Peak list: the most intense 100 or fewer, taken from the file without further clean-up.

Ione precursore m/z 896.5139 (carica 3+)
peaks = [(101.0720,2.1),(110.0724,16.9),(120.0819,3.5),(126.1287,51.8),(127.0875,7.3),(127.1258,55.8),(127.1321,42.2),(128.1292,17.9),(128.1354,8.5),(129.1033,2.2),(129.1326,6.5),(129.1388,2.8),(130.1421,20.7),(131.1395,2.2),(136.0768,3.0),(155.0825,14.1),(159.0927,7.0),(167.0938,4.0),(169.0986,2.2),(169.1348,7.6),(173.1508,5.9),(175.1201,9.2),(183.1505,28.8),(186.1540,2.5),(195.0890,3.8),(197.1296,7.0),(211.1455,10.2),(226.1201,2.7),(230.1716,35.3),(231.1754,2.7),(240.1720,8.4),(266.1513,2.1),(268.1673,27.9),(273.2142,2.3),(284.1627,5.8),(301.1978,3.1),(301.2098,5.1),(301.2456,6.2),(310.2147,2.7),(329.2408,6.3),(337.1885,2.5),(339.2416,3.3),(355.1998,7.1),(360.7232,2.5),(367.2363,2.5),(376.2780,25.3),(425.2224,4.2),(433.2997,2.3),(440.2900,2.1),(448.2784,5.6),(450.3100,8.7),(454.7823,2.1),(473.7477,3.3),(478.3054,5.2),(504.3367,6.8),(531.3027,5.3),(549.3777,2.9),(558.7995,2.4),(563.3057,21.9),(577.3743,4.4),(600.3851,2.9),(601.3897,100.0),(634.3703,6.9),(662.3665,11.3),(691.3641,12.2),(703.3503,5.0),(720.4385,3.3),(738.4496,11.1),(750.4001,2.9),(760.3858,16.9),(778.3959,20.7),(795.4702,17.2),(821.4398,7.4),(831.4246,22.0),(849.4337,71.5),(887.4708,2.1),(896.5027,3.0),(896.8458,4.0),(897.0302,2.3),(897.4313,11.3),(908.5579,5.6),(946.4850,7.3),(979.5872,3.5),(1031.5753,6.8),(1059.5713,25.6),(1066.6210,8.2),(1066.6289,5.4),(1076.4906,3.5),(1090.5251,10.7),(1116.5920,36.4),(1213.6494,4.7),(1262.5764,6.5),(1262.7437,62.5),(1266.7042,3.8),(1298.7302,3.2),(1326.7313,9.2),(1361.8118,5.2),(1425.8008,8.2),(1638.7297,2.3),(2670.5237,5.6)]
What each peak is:
101.07 → imm(Q)
110.07 → imm(H)
120.08 → imm(F)
126.13 → reporter ion
127.09 → internal GP-CO
127.13 → reporter ion
127.13 → reporter ion
128.13 → reporter ion
128.14 → reporter ion
129.13 → reporter ion
129.14 → reporter ion
130.14 → reporter ion
131.14 → reporter ion
155.08 → internal GP
167.09 → internal GH-CO
169.10 → internal AP
169.13 → internal VP-CO
183.15 → internal PI-CO
195.09 → internal GH
197.13 → internal VP
211.15 → internal PI
226.12 → internal PQ
230.17 → tag ion
231.18 → tag ion isotope
266.15 → internal PVS-H2O
268.17 → internal PIG
273.21 → a1
284.16 → internal PVS
301.20 → y3 2+
301.21 → b1
310.21 → internal PIV
355.20 → internal PVSA
367.24 → internal GPIV
376.28 → y1
448.28 → b2
454.78 → y6 2+
478.31 → internal PIGPI
504.34 → y2
563.31 → b3
577.37 → internal PIGPIV
601.39 → y3
691.36 → b4
720.44 → y4-H2O
738.45 → y4
750.40 → a5
760.39 → b5-H2O
778.40 → b5
795.47 → y5
821.44 → a6
831.42 → b6-H2O
849.43 → b6
908.56 → y6
946.49 → b7
979.59 → y7
1031.58 → a8
1059.57 → b8
1066.62 → y8
1116.59 → b9
1213.65 → b10
1262.74 → y10
1298.73 → a11
1326.73 → b11
1361.81 → y11
1425.80 → b12
Top hit: [TMT6plex]-AFDQSAPIGPIVPVSAIGHPQK[TMT6plex], probability 99%
PTMs: a TMT 6/10/11-plex tag on the N-terminus and a TMT 6/10/11-plex tag on K22 | Chemical formula: C118[13C]8H201N29[15N]2O33 | Error: -0.5 ppm | Share of listed intensity explained: 84% | Protein: FAA hydrolase family protein (H16_A0361, Q0KEQ9) | Location: 137-158 | Organism: Cupriavidus necator | Stretches of unproven order: P13-V14

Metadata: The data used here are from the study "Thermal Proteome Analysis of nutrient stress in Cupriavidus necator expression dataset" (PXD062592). Sample organism: Cupriavidus necator H16. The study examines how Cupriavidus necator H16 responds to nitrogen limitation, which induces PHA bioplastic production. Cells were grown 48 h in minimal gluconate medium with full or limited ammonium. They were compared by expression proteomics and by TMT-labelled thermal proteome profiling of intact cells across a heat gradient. Sample details: strain: H16; material: cells. The peptides result from digestion with trypsin. Tandem mass spectra were obtained on Q Exactive. The peak lists were processed by MaxQuant, which moves fragments of known charge to their 1+ m/z.